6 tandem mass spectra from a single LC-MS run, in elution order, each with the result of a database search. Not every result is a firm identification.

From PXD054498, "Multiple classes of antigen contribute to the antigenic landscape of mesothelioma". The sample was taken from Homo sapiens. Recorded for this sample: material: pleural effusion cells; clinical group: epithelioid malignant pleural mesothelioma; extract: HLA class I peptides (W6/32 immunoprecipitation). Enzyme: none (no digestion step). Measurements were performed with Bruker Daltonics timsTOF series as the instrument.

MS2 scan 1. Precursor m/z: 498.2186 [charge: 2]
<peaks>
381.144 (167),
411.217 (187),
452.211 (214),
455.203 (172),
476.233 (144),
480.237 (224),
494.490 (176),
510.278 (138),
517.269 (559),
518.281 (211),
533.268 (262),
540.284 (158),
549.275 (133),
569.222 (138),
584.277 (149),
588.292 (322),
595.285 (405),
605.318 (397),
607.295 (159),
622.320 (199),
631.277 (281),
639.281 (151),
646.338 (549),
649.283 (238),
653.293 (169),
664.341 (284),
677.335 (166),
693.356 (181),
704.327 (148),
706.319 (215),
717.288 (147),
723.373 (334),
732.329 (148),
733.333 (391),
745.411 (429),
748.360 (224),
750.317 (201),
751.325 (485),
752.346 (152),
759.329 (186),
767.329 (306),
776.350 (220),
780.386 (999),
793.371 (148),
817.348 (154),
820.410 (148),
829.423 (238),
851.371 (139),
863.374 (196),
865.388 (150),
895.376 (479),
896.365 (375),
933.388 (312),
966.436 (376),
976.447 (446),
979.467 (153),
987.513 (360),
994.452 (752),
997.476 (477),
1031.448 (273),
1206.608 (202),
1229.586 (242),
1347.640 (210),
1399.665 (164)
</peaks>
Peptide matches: no reliable match
Neutral mass: 994.423 Da

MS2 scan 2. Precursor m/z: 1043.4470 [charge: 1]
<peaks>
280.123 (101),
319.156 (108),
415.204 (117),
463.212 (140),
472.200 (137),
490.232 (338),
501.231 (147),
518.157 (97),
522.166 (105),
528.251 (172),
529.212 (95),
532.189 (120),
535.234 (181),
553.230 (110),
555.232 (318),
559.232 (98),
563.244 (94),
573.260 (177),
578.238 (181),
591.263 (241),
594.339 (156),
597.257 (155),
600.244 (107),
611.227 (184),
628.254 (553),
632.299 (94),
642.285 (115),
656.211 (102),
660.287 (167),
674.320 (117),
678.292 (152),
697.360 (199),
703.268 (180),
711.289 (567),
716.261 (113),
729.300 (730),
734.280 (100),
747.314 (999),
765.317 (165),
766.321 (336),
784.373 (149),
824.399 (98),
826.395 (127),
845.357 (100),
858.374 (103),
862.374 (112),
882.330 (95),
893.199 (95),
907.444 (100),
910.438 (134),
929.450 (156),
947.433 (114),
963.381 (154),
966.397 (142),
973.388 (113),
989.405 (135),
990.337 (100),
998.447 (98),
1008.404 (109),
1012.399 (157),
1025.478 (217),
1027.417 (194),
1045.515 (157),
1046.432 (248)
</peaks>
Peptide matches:
  ETTSATSSPY 95%
Protein's organism: Homo sapiens | Neutral mass: 1042.440 Da | Order not fixed by the main ion series: E1-T6
Ion assignments:
<peaks>
280.123 (101) <unknown>,
319.156 (108) <unknown>,
415.204 (117) <unknown>,
463.212 (140) <unknown>,
472.200 (137) <b5-H2O>,
490.232 (338) <unknown>,
501.231 (147) <unknown>,
518.157 (97) <unknown>,
522.166 (105) <unknown>,
528.251 (172) <unknown>,
529.212 (95) <unknown>,
532.189 (120) <unknown>,
535.234 (181) <unknown>,
553.230 (110) <unknown>,
555.232 (318) <unknown>,
559.232 (98) <unknown>,
563.244 (94) <unknown>,
573.260 (177) <b6-H2O>,
578.238 (181) <unknown>,
591.263 (241) <b6>,
594.339 (156) <unknown>,
597.257 (155) <unknown>,
600.244 (107) <unknown>,
611.227 (184) <unknown>,
628.254 (553) <unknown>,
632.299 (94) <unknown>,
642.285 (115) <unknown>,
656.211 (102) <unknown>,
660.287 (167) <b7-H2O>,
674.320 (117) <unknown>,
678.292 (152) <b7>,
697.360 (199) <unknown>,
703.268 (180) <unknown>,
711.289 (567) <unknown>,
716.261 (113) <unknown>,
729.300 (730) <unknown>,
734.280 (100) <unknown>,
747.314 (999) <b8-H2O>,
765.317 (165) <b8>,
766.321 (336) <unknown>,
784.373 (149) <unknown>,
824.399 (98) <unknown>,
826.395 (127) <unknown>,
845.357 (100) <unknown>,
858.374 (103) <unknown>,
862.374 (112) <b9>,
882.330 (95) <unknown>,
893.199 (95) <unknown>,
907.444 (100) <unknown>,
910.438 (134) <unknown>,
929.450 (156) <unknown>,
947.433 (114) <unknown>,
963.381 (154) <unknown>,
966.397 (142) <unknown>,
973.388 (113) <unknown>,
989.405 (135) <unknown>,
990.337 (100) <unknown>,
998.447 (98) <unknown>,
1008.404 (109) <unknown>,
1012.399 (157) <unknown>,
1025.478 (217) <unknown>,
1027.417 (194) <unknown>,
1045.515 (157) <unknown>,
1046.432 (248) <unknown>
</peaks>

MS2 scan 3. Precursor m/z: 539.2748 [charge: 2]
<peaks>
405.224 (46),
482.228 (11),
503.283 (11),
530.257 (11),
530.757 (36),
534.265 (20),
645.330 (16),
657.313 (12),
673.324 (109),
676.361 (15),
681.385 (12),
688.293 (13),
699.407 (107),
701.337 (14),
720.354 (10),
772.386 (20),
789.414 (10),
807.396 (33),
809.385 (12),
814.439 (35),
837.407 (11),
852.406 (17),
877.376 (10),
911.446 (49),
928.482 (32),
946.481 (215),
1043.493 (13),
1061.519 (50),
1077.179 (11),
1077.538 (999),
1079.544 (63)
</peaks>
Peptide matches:
  NRSSVEVRM 98%
Protein's organism: Homo sapiens | Neutral mass: 1076.535 Da | Order not fixed by the main ion series: N1-R2, S3-V5
Ion assignments:
<peaks>
405.224 (46) <y3>,
482.228 (11) <unknown>,
503.283 (11) <unknown>,
530.257 (11) <unknown>,
530.757 (36) <precursor-NH3 2+>,
534.265 (20) <y4>,
645.330 (16) <a6>,
657.313 (12) <unknown>,
673.324 (109) <b6>,
676.361 (15) <unknown>,
681.385 (12) <unknown>,
688.293 (13) <unknown>,
699.407 (107) <unknown>,
701.337 (14) <unknown>,
720.354 (10) <unknown>,
772.386 (20) <b7>,
789.414 (10) <unknown>,
807.396 (33) <y7>,
809.385 (12) <unknown>,
814.439 (35) <unknown>,
837.407 (11) <unknown>,
852.406 (17) <unknown>,
877.376 (10) <unknown>,
911.446 (49) <unknown>,
928.482 (32) <b8>,
946.481 (215) <unknown>,
1043.493 (13) <unknown>,
1061.519 (50) <unknown>,
1077.179 (11) <unknown>,
1077.538 (999) <precursor>,
1079.544 (63) <unknown>
</peaks>

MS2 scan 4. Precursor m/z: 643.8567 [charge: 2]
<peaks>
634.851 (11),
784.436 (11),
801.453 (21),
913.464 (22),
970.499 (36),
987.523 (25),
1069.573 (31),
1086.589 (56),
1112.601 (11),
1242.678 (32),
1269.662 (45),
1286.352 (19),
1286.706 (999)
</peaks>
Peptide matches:
  TVVGENGSVLRR 90%
Protein's organism: Homo sapiens | Neutral mass: 1285.699 Da | Order not fixed by the main ion series: T1-V2, G4-E5, N6-R11
Ion assignments:
<peaks>
634.851 (11) <precursor-H2O 2+>,
784.436 (11) <y7-NH3>,
801.453 (21) <y7>,
913.464 (22) <y8-NH3>,
970.499 (36) <y9-NH3>,
987.523 (25) <y9>,
1069.573 (31) <y10-NH3>,
1086.589 (56) <y10>,
1112.601 (11) <b11>,
1242.678 (32) <unknown>,
1269.662 (45) <unknown>,
1286.352 (19) <unknown>,
1286.706 (999) <precursor>
</peaks>

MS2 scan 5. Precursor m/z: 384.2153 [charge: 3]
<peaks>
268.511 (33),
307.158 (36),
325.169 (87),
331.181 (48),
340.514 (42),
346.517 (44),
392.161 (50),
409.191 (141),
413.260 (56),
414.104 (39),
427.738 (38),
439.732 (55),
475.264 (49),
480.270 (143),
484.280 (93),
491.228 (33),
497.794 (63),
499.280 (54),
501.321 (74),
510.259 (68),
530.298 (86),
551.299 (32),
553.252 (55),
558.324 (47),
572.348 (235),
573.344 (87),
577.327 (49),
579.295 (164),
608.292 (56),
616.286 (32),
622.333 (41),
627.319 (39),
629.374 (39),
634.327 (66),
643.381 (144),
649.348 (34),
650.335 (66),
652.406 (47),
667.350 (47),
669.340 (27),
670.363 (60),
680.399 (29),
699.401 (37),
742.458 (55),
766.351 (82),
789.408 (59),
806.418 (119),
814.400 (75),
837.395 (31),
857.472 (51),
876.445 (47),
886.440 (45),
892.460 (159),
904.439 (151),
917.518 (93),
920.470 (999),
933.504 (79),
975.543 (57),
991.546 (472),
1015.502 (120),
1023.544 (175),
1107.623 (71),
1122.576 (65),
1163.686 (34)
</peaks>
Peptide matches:
  HRDVAARNVL 99%
Protein's organism: Homo sapiens | Neutral mass: 1149.624 Da | Order not fixed by the main ion series: H1-R2
Ion assignments:
<peaks>
268.511 (33) <unknown>,
307.158 (36) <unknown>,
325.169 (87) <unknown>,
331.181 (48) <unknown>,
340.514 (42) <unknown>,
346.517 (44) <unknown>,
392.161 (50) <b3-NH3>,
409.191 (141) <b3>,
413.260 (56) <unknown>,
414.104 (39) <unknown>,
427.738 (38) <unknown>,
439.732 (55) <unknown>,
475.264 (49) <unknown>,
480.270 (143) <unknown>,
484.280 (93) <y4-NH3>,
491.228 (33) <b4-NH3>,
497.794 (63) <unknown>,
499.280 (54) <unknown>,
501.321 (74) <y4>,
510.259 (68) <b9 2+>,
530.298 (86) <unknown>,
551.299 (32) <a5>,
553.252 (55) <unknown>,
558.324 (47) <unknown>,
572.348 (235) <y5>,
573.344 (87) <y5 isotope>,
577.327 (49) <unknown>,
579.295 (164) <b5>,
608.292 (56) <unknown>,
616.286 (32) <unknown>,
622.333 (41) <a6>,
627.319 (39) <unknown>,
629.374 (39) <unknown>,
634.327 (66) <unknown>,
643.381 (144) <y6>,
649.348 (34) <unknown>,
650.335 (66) <b6>,
652.406 (47) <unknown>,
667.350 (47) <unknown>,
669.340 (27) <unknown>,
670.363 (60) <unknown>,
680.399 (29) <unknown>,
699.401 (37) <unknown>,
742.458 (55) <y7>,
766.351 (82) <unknown>,
789.408 (59) <b7-NH3>,
806.418 (119) <b7>,
814.400 (75) <unknown>,
837.395 (31) <unknown>,
857.472 (51) <y8>,
876.445 (47) <unknown>,
886.440 (45) <unknown>,
892.460 (159) <unknown>,
904.439 (151) <unknown>,
917.518 (93) <unknown>,
920.470 (999) <b8>,
933.504 (79) <unknown>,
975.543 (57) <unknown>,
991.546 (472) <unknown>,
1015.502 (120) <unknown>,
1023.544 (175) <unknown>,
1107.623 (71) <unknown>,
1122.576 (65) <unknown>,
1163.686 (34) <unknown>
</peaks>

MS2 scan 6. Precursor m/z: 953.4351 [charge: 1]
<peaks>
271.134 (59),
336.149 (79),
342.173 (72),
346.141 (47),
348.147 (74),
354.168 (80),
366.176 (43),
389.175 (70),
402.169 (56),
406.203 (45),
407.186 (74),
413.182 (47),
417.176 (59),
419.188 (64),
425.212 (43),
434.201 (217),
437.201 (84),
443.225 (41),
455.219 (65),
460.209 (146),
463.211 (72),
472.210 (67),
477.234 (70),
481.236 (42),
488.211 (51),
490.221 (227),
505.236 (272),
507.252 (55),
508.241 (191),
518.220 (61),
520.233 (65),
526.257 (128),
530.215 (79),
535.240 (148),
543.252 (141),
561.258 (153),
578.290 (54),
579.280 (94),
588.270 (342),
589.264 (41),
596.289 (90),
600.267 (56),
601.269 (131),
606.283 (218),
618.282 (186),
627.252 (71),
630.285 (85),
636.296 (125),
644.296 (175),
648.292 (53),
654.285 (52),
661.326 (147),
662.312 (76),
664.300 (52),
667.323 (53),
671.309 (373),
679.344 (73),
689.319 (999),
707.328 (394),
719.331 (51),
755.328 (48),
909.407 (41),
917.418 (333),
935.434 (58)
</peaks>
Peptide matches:
  YAAQATTPM 99%
Protein's organism: Homo sapiens | Neutral mass: 952.428 Da | Order not fixed by the main ion series: Y1-A2, P8-M9
Ion assignments:
<peaks>
271.134 (59) <internal AAQ>,
336.149 (79) <unknown>,
342.173 (72) <internal AAQA>,
346.141 (47) <unknown>,
348.147 (74) <y3>,
354.168 (80) <unknown>,
366.176 (43) <unknown>,
389.175 (70) <unknown>,
402.169 (56) <unknown>,
406.203 (45) <a4>,
407.186 (74) <unknown>,
413.182 (47) <unknown>,
417.176 (59) <b4-NH3>,
419.188 (64) <unknown>,
425.212 (43) <unknown>,
434.201 (217) <b4>,
437.201 (84) <unknown>,
443.225 (41) <unknown>,
455.219 (65) <unknown>,
460.209 (146) <unknown>,
463.211 (72) <unknown>,
472.210 (67) <unknown>,
477.234 (70) <a5>,
481.236 (42) <unknown>,
488.211 (51) <b5-NH3>,
490.221 (227) <unknown>,
505.236 (272) <b5>,
507.252 (55) <unknown>,
508.241 (191) <unknown>,
518.220 (61) <unknown>,
520.233 (65) <y5>,
526.257 (128) <unknown>,
530.215 (79) <unknown>,
535.240 (148) <unknown>,
543.252 (141) <unknown>,
561.258 (153) <unknown>,
578.290 (54) <a6>,
579.280 (94) <unknown>,
588.270 (342) <b6-H2O>,
589.264 (41) <b6-NH3>,
596.289 (90) <unknown>,
600.267 (56) <unknown>,
601.269 (131) <unknown>,
606.283 (218) <b6>,
618.282 (186) <unknown>,
627.252 (71) <unknown>,
630.285 (85) <y6-H2O>,
636.296 (125) <unknown>,
644.296 (175) <unknown>,
648.292 (53) <y6>,
654.285 (52) <unknown>,
661.326 (147) <unknown>,
662.312 (76) <unknown>,
664.300 (52) <unknown>,
667.323 (53) <unknown>,
671.309 (373) <unknown>,
679.344 (73) <unknown>,
689.319 (999) <b7-H2O>,
707.328 (394) <b7>,
719.331 (51) <y7>,
755.328 (48) <unknown>,
909.407 (41) <unknown>,
917.418 (333) <unknown>,
935.434 (58) <precursor-H2O>
</peaks>